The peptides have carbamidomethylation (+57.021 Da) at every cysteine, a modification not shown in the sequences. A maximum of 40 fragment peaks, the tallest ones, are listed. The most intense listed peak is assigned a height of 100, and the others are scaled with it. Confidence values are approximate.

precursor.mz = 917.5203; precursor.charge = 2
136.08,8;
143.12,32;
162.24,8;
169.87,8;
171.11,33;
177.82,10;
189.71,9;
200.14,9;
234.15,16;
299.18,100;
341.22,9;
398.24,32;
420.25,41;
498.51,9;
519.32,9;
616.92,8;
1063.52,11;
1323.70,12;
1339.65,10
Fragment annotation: no assignments
Sequence: not identified

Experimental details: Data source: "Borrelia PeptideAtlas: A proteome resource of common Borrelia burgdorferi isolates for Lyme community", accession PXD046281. The sample material stems from Borreliella burgdorferi. Sample conditions: strain: B31; time: stationary phase; method: Q Exactive.